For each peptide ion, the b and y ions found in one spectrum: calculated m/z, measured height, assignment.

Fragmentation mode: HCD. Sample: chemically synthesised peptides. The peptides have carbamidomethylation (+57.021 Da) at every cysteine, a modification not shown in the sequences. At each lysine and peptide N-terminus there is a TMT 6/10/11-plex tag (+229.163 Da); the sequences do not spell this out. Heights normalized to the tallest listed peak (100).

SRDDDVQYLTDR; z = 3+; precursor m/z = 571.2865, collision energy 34
175.119,53 y1;
237.155,3 b2^2;
290.146,3 y2;
294.669,18 b3^2;
352.182,59 b4^2;
391.194,14 y3;
409.696,100 b5^2;
459.230,7 b6^2;
504.278,13 y4;
523.259,23 b7^2;
604.791,25 b8^2;
661.333,12 b9^2;
667.341,18 y5;
703.357,6 b4;
711.857,4 b10^2;
769.370,26 b11^2;
795.400,11 y6;
818.384,4 b5;
894.468,23 y7;
917.453,2 b6;
1009.495,13 y8;
1045.511,3 b7;
1124.522,2 y9

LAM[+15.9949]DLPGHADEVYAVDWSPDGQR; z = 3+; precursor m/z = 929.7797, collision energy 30
175.119,21 y1;
303.178,3 y2;
343.254,12 b1;
360.199,100 y3;
414.291,9 b2;
475.226,2 y4;
540.789,32 b8^2;
561.327,2 b3;
572.279,25 y5;
576.308,21 b9^2;
633.821,45 b10^2;
659.311,29 y6;
676.354,64 b4;
698.342,100 b11^2;
747.877,47 b12^2;
789.438,64 b5;
829.408,17 b13^2;
845.390,85 y7;
864.927,15 b14^2;
886.491,4 b6;
943.512,29 b7;
960.417,50 y8;
971.975,6 b16^2;
999.951,5 y18^2;
1056.493,3 y19^2;
1059.485,40 y9;
1080.571,6 b8;
1130.522,51 y10;
1293.586,75 y11;
1392.654,17 y12;
1521.697,11 y13;
1636.724,19 y14;
1707.761,12 y15

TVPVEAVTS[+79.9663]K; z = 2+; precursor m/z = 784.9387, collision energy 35
331.218,87 b1;
376.276,32 y1;
430.286,100 b2;
527.339,3 b3;
626.407,9 b4;
755.450,15 b5;
826.487,14 b6;
925.556,11 b7;
1026.603,3 b8;
1139.591,3 y8

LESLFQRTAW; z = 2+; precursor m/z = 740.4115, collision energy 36
205.097,35 y1;
276.134,28 y2;
343.254,47 b1;
377.182,2 y3;
472.297,54 b2;
533.283,12 y4;
552.324,53 b7^2;
559.329,51 b3;
602.848,21 b8^2;
638.367,35 b9^2;
661.342,11 y5;
672.413,100 b4;
808.410,17 y6;
819.481,67 b5;
921.494,12 y7;
947.540,30 b6;
1008.526,51 y8;
1137.569,56 y9;
1275.726,2 b9

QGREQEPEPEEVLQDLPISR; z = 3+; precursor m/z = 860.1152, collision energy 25
175.119,6 y1;
350.703,2 y6^2;
414.730,3 b5^2;
472.288,10 y4;
479.251,25 b6^2;
585.372,50 y5;
592.299,39 b8^2;
698.378,7 y12^2;
700.399,6 y6;
705.347,6 b10^2;
769.868,12 b11^2;
811.425,7 y14^2;
819.402,17 b12^2;
828.457,20 y7;
875.947,13 y15^2;
939.976,9 y16^2;
941.541,9 y8;
957.495,4 b6;
997.487,100 b15^2;
1054.029,19 b16^2;
1054.548,12 b7;
1159.097,3 b18^2;
1169.652,4 y10;
1183.590,7 b8;
1395.748,11 y12;
1621.843,7 y14

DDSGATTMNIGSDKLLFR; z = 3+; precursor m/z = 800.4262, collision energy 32
175.119,32 y1;
322.187,6 y2;
345.197,15 b1;
435.271,5 y3;
453.310,100 y5^2;
460.224,40 b2;
510.824,3 y6^2;
547.256,6 b3;
548.355,4 y4;
554.340,4 y7^2;
582.851,12 y8^2;
604.278,5 b4;
639.393,9 y9^2;
675.315,12 b5;
696.414,7 y10^2;
761.934,6 y11^2;
776.362,11 b6;
812.458,5 y12^2;
862.982,4 y13^2;
877.410,11 b7;
898.501,2 y14^2;
905.613,5 y5;
926.462,6 b14^2;
970.527,19 y16^2;
983.004,5 b15^2;
1008.451,5 b8;
1028.041,7 y17^2;
1039.546,5 b16^2;
1107.672,2 y7;
1113.080,12 b17^2;
1164.694,14 y8;
1235.578,3 b10;
1277.778,2 y9;
1391.821,2 y10;
1494.658,6 b13

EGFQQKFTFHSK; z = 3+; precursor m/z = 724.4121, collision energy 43
300.687,5 y3^2;
359.213,54 b1;
376.276,71 y1;
416.234,36 b2;
463.308,100 y2;
563.303,35 b3;
588.843,23 b6^2;
600.367,45 y3;
662.377,19 b7^2;
691.361,41 b4;
712.901,11 b8^2;
747.435,24 y4;
819.420,25 b5;
848.483,16 y5;
907.012,5 y11^2;
995.551,14 y6